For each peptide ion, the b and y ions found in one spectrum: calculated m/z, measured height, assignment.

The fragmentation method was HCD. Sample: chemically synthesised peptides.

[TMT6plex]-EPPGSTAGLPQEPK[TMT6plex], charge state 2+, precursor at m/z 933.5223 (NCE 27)
359.213   370 "b1";
376.276   20 "y1";
456.266   40 "b2";
473.328   360 "y2";
602.371   40 "y3";
610.340   10 "b4";
697.372   20 "b5";
705.893   10 "y12^2+";
754.420   1000 "y13^2+";
798.419   10 "b6";
827.482   250 "y5";
869.457   30 "b7";
926.478   30 "b8";
940.567   10 "y6";
997.588   30 "y7";
1039.562   130 "b9";
1068.625   10 "y8";
1264.673   10 "b11";
1393.716   50 "b12";
1410.779   10 "y12";
1507.832   60 "y13"

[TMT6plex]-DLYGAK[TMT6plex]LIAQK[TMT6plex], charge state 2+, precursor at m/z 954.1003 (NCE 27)
345.197   110 "b1";
376.276   150 "y1";
458.281   60 "b2";
504.334   120 "y2";
575.371   220 "y3";
579.902   40 "y6^2+";
610.376   30 "b7^2+";
615.421   30 "y7^2+";
621.345   160 "b3";
643.932   80 "y8^2+";
666.918   70 "b8^2+";
678.366   40 "b4";
688.456   90 "y4";
702.437   40 "b9^2+";
725.463   80 "y9^2+";
749.403   60 "b5";
766.466   50 "b10^2+";
782.005   1000 "y10^2+";
801.540   90 "y5";
1106.661   90 "b6";
1158.797   50 "y6";
1219.745   90 "b7";
1286.856   90 "y8";
1332.829   140 "b8";
1403.866   60 "b9"

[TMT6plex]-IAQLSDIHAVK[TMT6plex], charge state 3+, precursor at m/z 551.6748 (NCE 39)
342.224   480 "y4^2+";
343.254   120 "b1";
376.276   420 "y1";
398.766   70 "y5^2+";
414.291   150 "b2";
475.344   660 "y2";
546.381   1000 "y3";
554.322   140 "b8^2+";
589.840   40 "b9^2+";
639.374   10 "b10^2+";
655.434   120 "b4";
655.885   20 "y10^2+";
683.440   200 "y4";
742.466   50 "b5";
796.524   20 "y5";
857.493   950 "b6";
911.551   10 "y6";
970.577   260 "b7";
998.583   20 "y7"

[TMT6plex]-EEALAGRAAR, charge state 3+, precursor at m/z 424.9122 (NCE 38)
175.119   770 "y1";
246.156   50 "y2";
265.662   40 "y5^2+";
301.180   40 "y6^2+";
317.193   150 "y3";
357.722   40 "y7^2+";
359.213   140 "b1";
393.241   220 "y8^2+";
457.762   190 "y9^2+";
478.772   100 "b7^2+";
488.255   450 "b2";
514.290   120 "b8^2+";
530.316   30 "y5";
559.292   1000 "b3";
601.353   40 "y6";
672.377   210 "b4";
714.437   30 "y7";
743.414   40 "b5"

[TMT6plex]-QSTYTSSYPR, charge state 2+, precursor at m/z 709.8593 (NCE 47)
175.119   939 "y1";
272.172   837 "y2";
358.229   1000 "b1";
445.261   510 "b2";
522.267   122 "y4";
546.308   979 "b3";
609.299   122 "y5";
709.372   612 "b4";
810.419   326 "b5";
873.410   61 "y7";
897.452   224 "b6";
974.458   102 "y8";
984.484   61 "b7";
1061.490   143 "y9"

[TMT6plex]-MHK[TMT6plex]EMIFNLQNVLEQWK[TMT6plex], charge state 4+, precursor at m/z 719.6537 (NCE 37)
328.862   70 "b4^3+";
361.211   40 "b1";
372.542   110 "b5^3+";
376.276   700 "y1";
410.232   80 "y4^2+";
428.267   40 "b3^2+";
459.259   60 "b7^3+";
492.789   130 "b4^2+";
497.273   200 "b8^3+";
534.968   60 "b9^3+";
558.309   390 "b5^2+";
562.355   480 "y2";
614.851   450 "b6^2+";
615.669   30 "b11^3+";
648.692   50 "b12^3+";
688.385   310 "b7^2+";
690.414   200 "y3";
745.407   1000 "b8^2+";
793.448   30 "y15^3+";
801.949   280 "b9^2+";
819.456   260 "y4";
865.978   180 "b10^2+";
922.999   280 "b11^2+";
932.540   180 "y5";
972.534   70 "b12^2+";
984.570   20 "b4";
1115.611   30 "b5";
1228.695   40 "b6";
1489.806   30 "b8"

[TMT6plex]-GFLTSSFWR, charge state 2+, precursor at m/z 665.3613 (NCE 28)
175.119   1000 "y1";
287.192   270 "b1";
361.198   110 "y2";
434.260   320 "b2";
547.344   280 "b3";
595.299   80 "y4";
648.392   210 "b4";
682.331   200 "y5";
735.424   160 "b5";
783.378   240 "y6";
822.456   400 "b6";
969.524   780 "b7";
1043.531   140 "y8";
1155.604   270 "b8"

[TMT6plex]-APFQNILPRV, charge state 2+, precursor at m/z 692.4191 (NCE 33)
274.187   10 "y2";
301.207   1000 "b1";
371.240   170 "y3";
398.260   20 "b2";
484.324   70 "y4";
542.319   70 "y9^2+";
545.328   40 "b3";
597.408   30 "y5";
633.880   120 "b9^2+";
673.387   60 "b4";
711.451   50 "y6";
787.430   130 "b5";
839.510   30 "y7";
900.514   90 "b6";
986.578   30 "y8";
1013.598   120 "b7";
1083.631   440 "y9"

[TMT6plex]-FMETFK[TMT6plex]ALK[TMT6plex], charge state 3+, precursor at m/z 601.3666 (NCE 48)
376.276   990 "y1";
377.239   1000 "b1";
459.331   80 "y4^2+";
489.360   450 "y2";
508.279   370 "b2";
532.865   90 "y5^2+";
560.397   600 "y3";
583.389   80 "y6^2+";
621.852   160 "b6^2+";
637.322   540 "b3";
647.910   50 "y7^2+";
657.370   80 "b7^2+";
713.431   40 "y8^2+";
738.369   360 "b4";
885.438   150 "b5";
917.655   40 "y4"

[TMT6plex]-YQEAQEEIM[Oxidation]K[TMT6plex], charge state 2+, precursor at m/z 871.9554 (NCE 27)
376.276   640 "y1";
393.234   810 "b1";
521.292   570 "b2";
523.311   420 "y2";
636.395   540 "y3";
650.335   1000 "b3";
721.372   580 "b4";
765.438   240 "y4";
849.430   540 "b5";
894.480   360 "y5";
978.473   400 "b6";
1022.539   380 "y6";
1093.576   590 "y7";
1107.516   870 "b7";
1220.600   590 "b8";
1222.619   270 "y8";
1350.677   370 "y9";
1367.635   300 "b9"